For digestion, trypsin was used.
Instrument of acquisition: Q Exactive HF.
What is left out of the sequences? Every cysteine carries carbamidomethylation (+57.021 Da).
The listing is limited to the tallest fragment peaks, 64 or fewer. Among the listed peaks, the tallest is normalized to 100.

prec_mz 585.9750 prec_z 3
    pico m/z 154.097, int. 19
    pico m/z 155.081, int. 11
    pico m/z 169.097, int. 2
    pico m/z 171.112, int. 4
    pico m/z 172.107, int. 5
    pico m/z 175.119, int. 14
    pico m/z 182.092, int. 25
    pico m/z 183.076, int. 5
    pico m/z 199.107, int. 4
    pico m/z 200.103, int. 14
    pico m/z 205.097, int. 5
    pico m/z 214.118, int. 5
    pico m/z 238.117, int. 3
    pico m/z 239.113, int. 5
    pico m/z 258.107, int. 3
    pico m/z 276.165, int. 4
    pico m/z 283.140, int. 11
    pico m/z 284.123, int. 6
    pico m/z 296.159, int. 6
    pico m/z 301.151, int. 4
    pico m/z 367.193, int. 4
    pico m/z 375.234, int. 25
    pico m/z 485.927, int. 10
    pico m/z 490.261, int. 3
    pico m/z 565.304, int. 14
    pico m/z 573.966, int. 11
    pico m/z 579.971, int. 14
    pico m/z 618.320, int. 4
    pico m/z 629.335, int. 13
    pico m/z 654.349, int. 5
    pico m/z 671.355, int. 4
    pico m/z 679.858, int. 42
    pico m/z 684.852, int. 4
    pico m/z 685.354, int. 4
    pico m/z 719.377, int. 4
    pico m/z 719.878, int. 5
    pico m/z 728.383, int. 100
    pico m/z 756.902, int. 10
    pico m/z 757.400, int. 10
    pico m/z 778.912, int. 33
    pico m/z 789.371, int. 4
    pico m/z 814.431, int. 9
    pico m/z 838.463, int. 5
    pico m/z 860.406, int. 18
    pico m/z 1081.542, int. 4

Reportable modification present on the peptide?
No modification to report.

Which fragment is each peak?
171.11 [internal-TP-CO]; 172.11 [a2]; 175.12 [y1]; 182.09 [b2-H2O]; 183.08 [b2-NH3]; 199.11 [internal-TP]; 200.10 [b2]; 276.17 [y2]; 283.14 [b3-H2O]; 284.12 [b3-NH3]; 301.15 [b3]; 375.23 [y3]; 485.93 [y12+++]; 490.26 [y4]; 565.30 [y9++]; 579.97 [parent-H2O+++]; 618.32 [y5]; 629.34 [y10++]; 679.86 [y11++]; 719.38 [y12-H2O++]; 719.88 [y12-NH3++]; 728.38 [y12++]; 757.40 [y6-NH3]; 778.91 [y13++]; 814.43 [y14++]

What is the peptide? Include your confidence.
QATPTQNQLRQDVTR
Confidence: almost certain, 99%